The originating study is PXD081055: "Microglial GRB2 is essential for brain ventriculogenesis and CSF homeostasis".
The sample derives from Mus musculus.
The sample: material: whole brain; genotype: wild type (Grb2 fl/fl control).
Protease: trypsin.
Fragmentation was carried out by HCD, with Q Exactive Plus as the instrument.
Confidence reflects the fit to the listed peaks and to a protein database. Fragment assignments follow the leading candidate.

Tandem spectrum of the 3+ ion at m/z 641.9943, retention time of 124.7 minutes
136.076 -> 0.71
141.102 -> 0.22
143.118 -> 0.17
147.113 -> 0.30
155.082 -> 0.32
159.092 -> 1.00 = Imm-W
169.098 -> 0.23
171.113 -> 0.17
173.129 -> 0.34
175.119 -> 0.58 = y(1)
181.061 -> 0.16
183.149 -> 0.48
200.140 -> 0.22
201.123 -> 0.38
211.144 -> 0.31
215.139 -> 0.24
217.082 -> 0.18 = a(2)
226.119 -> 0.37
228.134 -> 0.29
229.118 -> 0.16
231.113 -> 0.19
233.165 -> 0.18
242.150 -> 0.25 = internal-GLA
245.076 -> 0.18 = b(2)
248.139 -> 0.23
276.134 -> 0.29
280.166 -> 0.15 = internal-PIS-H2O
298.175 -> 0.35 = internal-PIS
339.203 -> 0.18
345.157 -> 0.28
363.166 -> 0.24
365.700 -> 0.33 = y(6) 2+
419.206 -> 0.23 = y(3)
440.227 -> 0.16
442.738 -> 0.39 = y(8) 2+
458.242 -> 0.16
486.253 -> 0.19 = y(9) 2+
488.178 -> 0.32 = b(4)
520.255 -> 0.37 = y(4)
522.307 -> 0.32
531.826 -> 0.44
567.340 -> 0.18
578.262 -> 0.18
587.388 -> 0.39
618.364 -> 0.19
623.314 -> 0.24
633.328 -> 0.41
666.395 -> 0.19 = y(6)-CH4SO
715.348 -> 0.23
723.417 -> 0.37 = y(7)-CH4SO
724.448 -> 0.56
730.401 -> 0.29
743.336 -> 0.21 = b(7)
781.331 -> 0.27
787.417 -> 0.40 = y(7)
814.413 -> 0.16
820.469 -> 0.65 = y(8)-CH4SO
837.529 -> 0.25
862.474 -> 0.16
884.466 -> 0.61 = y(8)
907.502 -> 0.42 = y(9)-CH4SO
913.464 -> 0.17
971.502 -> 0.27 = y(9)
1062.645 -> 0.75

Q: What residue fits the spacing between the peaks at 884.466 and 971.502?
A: They sit 87.036 apart, and that matches serine (S) (residue mass 87.032).

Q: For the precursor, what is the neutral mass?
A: First m/z − 1.00728, then × 3: 1922.961 Da.

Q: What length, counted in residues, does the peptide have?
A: It has 18 residues.

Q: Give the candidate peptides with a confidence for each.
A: {"DEWGLAAPISPGPLTPM[+15.9949]R": "very strong, 99%"}
Probably co-isolated: APGPGLAQGLPQLHSLVLR/3 at m/z 642.04, with b(2) 169.10, b(3) 226.12, y(5) 587.39, y(6) 724.45, y(7) 837.53, b(10) 862.47, y(9) 1062.65